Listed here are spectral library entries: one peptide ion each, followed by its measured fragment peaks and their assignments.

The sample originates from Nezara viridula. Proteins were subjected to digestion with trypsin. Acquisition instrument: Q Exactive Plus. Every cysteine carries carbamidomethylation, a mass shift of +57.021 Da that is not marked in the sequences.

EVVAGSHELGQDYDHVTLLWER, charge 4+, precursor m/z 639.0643
* (183.1126;42)
* (185.1647;11)
* (201.1231;77) [a2]
* (211.1078;12) [b2-H2O]
* (213.1593;28)
* (225.0981;8) [int(SH)]
* (229.1178;26) [b2]
* (256.1286;6)
* (261.0891;32)
* (272.1715;31)
* (277.1180;15)
* (279.1334;20)
* (282.1199;6) [int(GSH)]
* (282.1801;13)
* (295.1282;8)
* (299.1772;7)
* (310.1752;32) [b3-H2O]
* (344.1986;7)
* (411.1621;11) [int(GSHE)]
* (426.1667;14)
* (473.2426;11)
* (482.1952;12)
* (490.2396;17) [y3]
* (524.2464;7)
* (527.2952;18) [y8++]
* (581.2698;9)
* (595.2845;9)
* (603.3222;17) [y4]
* (620.7513;6)
* (655.3378;8)
* (655.7611;14)
* (656.2739;10)
* (666.3419;9) [y10++]
* (670.9930;20) [y16+++]
* (694.3454;10)
* (700.0035;12) [y17+++]
* (705.2980;16)
* (705.8098;10)
* (713.3430;7)
* (716.4063;18) [y5]
* (719.0106;40) [y18+++]
* (723.8531;11) [y11++]
* (736.6874;15)
* (742.6899;100) [y19+++]
* (755.8326;6)
* (770.0447;7)
* (775.7148;40) [y20+++]
* (779.8809;6)
* (812.3849;6)
* (816.3927;25) [y13++]
* (816.8938;29) [y13++ isotope]
* (817.4580;79) [y6]
* (872.9363;27) [y14++]
* (916.5264;34) [y7]
* (928.4431;7) [y15-H2O++]
* (928.9540;8)
* (937.4583;17) [y15++]
* (1006.4731;6)
* (1025.9590;7)
* (1036.5004;8)
* (1053.5829;13) [y8]
* (1168.6083;7) [y9]
* (1173.4821;10)
* (1272.5525;6)
Posterior probability: 99%

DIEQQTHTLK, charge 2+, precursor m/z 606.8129
* (84.0448;3) [E-H2O immonium]
* (84.0810;10) [K-NH3 immonium]
* (86.0968;9) [L/I immonium]
* (88.0398;3) [a1]
* (102.0553;7) [E immonium]
* (110.0716;8) [H immonium]
* (120.0807;37)
* (129.1022;15) [y1-H2O]
* (130.0861;9) [y1-NH3]
* (136.0756;5)
* (147.1124;18) [y1]
* (181.7974;2)
* (183.1129;3)
* (189.0866;2)
* (200.1395;4)
* (201.1230;100) [a2]
* (217.0814;4)
* (219.1486;48)
* (229.1176;27) [b2]
* (239.1135;3) [int(TH)]
* (240.0972;10) [int(EQ-H2O)]
* (244.1654;3)
* (247.1433;19)
* (258.1086;3) [int(EQ)]
* (260.1963;3) [y2]
* (307.1414;14)
* (356.1902;2)
* (358.1608;5) [b3]
* (361.2435;9) [y3]
* (363.1995;3)
* (404.7198;3)
* (405.2194;8)
* (419.2305;3) [y7-H2O++]
* (419.7296;4)
* (475.2405;4)
* (483.7521;16) [y8-H2O++]
* (492.7585;12) [y8++]
* (498.3091;5)
* (501.2084;3)
* (509.3077;5)
* (519.2253;17)
* (537.5886;3)
* (549.2968;3) [y9++]
* (597.8113;3) [parent-H2O++]
* (598.3016;4) [parent-NH3++]
* (599.3538;10) [y5]
* (600.3475;3)
* (710.3854;4) [y6-NH3]
* (727.4083;11) [y6]
* (734.3264;3)
* (735.3351;3)
* (808.4289;5)
* (837.3186;8)
* (837.4559;3) [y7-H2O]
* (838.4332;10) [y7-NH3]
* (855.4731;15) [y7]
* (856.4623;3)
* (948.3453;8)
* (966.3447;22)
* (966.5316;3)
* (984.5134;26) [y8]
Posterior probability: 99%

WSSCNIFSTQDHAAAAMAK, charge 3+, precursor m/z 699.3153
* (147.1129;18) [y1]
* (156.0807;12)
* (159.0917;100) [W immonium]
* (170.0600;20)
* (174.0909;5)
* (183.0913;5)
* (187.0862;5)
* (200.1392;14) [y2-H2O]
* (201.1019;5)
* (201.1230;6) [y2-NH3]
* (218.1497;20) [y2]
* (228.1127;13)
* (228.1341;5) [int(NI)]
* (229.0968;8)
* (246.1233;13) [a2]
* (248.0698;18) [int(SC)]
* (256.1073;6) [b2-H2O]
* (257.0918;28)
* (274.1190;19) [b2]
* (275.0804;12) [int(CN)]
* (326.1140;8)
* (343.1396;13) [b3-H2O]
* (349.1909;14) [y3]
* (362.1123;15) [int(SCN)]
* (385.7041;6) [y8++]
* (388.1651;9) [int(CNI)]
* (420.2275;12) [y4]
* (447.2021;9)
* (449.1431;7) [int(SSCN)]
* (475.1956;9) [int(SCNI)]
* (486.1436;6)
* (491.2657;11) [y5]
* (527.1892;8)
* (545.2025;5)
* (557.7702;13) [y11++]
* (562.2263;8)
* (562.3022;14) [y6]
* (578.3380;5)
* (601.2849;34) [y12++]
* (618.1992;9) [b5-NH3]
* (633.3403;16) [y7]
* (665.8175;7) [y13-H2O++]
* (674.8193;69) [y13++]
* (693.6434;5) [parent-NH3+++]
* (731.3771;16)
* (731.8641;16)
* (770.3997;17) [y8]
* (787.3383;5)
* (788.3795;17) [y15++]
* (853.3823;6)
* (868.3978;9) [y16++]
* (868.8943;10) [y16++ isotope]
* (885.4234;15) [y9]
* (899.4633;7)
* (911.9146;24) [y17++]
* (929.4163;7)
* (955.4318;17) [y18++]
* (1000.4543;9)
* (1013.4836;11) [y10]
* (1114.5326;15) [y11]
* (1131.4945;6)
* (1155.6628;8)
* (1201.5631;32) [y12]
* (1348.6331;38) [y13]
Posterior probability: 99%

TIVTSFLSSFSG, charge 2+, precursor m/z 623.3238
* (86.0968;37) [L/I immonium]
* (101.0712;9)
* (120.0809;100) [F immonium]
* (136.0757;22)
* (145.0601;7) [y2-H2O]
* (155.0808;3)
* (163.0573;2)
* (163.0711;71) [y2]
* (187.1439;99) [a2]
* (201.1231;7) [int(VT)]
* (207.1124;14) [int(SF-CO)]
* (215.1387;55) [b2]
* (226.1180;8)
* (228.1331;4)
* (234.1447;8)
* (235.1069;25) [int(SF)]
* (292.1286;5) [y3-H2O]
* (304.1281;11) [int(SSF-H2O)]
* (310.1389;10) [y3]
* (311.2090;3)
* (314.2078;9) [b3]
* (318.1450;7)
* (322.1397;6) [int(SSF)]
* (339.2003;3)
* (348.1915;5) [int(SFL)]
* (363.1658;3)
* (379.1616;4) [y4-H2O]
* (381.7245;2)
* (391.1579;3)
* (409.1714;5) [int(SSFS)]
* (415.2541;3) [b4]
* (417.2128;6)
* (418.2648;4)
* (431.2280;8)
* (435.2251;5) [int(VTSF)]
* (449.2377;8) [int(TSFL)]
* (466.1990;3)
* (466.2650;5)
* (470.2467;5)
* (484.2061;3) [y5]
* (484.2753;6) [b5-H2O]
* (518.2601;6)
* (530.2944;5)
* (532.2751;5)
* (536.2697;3)
* (581.3288;9)
* (599.3133;3)
* (613.3385;12)
* (614.3319;2)
* (631.3467;18) [b6-H2O]
* (632.3392;4)
* (649.3526;14) [b6]
* (691.3759;3)
* (692.3599;6)
* (700.3670;3)
* (709.3885;9)
* (711.3840;5)
* (744.4271;7) [b7-H2O]
* (762.4352;6) [b7]
* (808.4540;13)
* (831.4556;3) [b8-H2O]
* (900.4746;5)
* (921.5319;7)
* (945.4802;3)
Posterior probability: 99%

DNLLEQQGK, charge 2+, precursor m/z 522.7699
* (84.0448;3) [E-H2O immonium]
* (84.0813;6) [K-NH3 immonium]
* (86.0968;35) [L/I immonium]
* (88.0396;15) [a1]
* (101.0712;3) [Q immonium]
* (104.0529;2)
* (129.1021;13) [y1-H2O]
* (130.0862;3) [y1-NH3]
* (136.0755;39)
* (143.0449;3)
* (147.1126;7) [y1]
* (181.0969;23)
* (183.1491;2)
* (185.0555;11)
* (195.0401;5)
* (199.1803;4) [int(LL-CO)]
* (202.0819;11) [a2]
* (204.1340;12) [y2]
* (211.1438;2)
* (212.0659;11) [b2-H2O]
* (213.0503;11) [b2-NH3]
* (213.0866;2)
* (227.1747;3) [int(LL)]
* (230.0767;100) [b2]
* (240.0971;5) [int(EQ-H2O)]
* (244.1650;24)
* (257.1243;3) [int(QQ)]
* (258.1077;2) [int(EQ)]
* (275.1027;7)
* (280.1290;3)
* (292.1290;16)
* (298.1394;17)
* (298.1753;5)
* (300.1184;4)
* (314.1811;6) [y3-H2O]
* (315.1648;14) [a3]
* (325.1500;2) [b3-H2O]
* (326.1341;4) [b3-NH3]
* (332.1920;12) [y3]
* (343.1606;25) [b3]
* (368.1564;3)
* (371.1929;2) [int(LEQ)]
* (377.2103;3)
* (393.2119;3)
* (411.2231;17)
* (439.2206;2) [b4-NH3]
* (442.2416;6) [y4-H2O]
* (443.2258;11) [y4-NH3]
* (456.2455;7) [b4]
* (460.2516;10) [y4]
* (510.2552;18)
* (514.2524;3) [parent-NH3++]
* (530.1722;4)
* (543.2783;6)
* (554.2568;4)
* (571.2827;13) [y5-H2O]
* (572.2746;6)
* (589.2933;52) [y5]
* (633.3198;6)
* (685.3522;3) [y6-NH3]
* (702.3766;51) [y6]
* (753.4128;31)
* (815.4606;18) [y7]
* (821.3257;2)
Posterior probability: 99%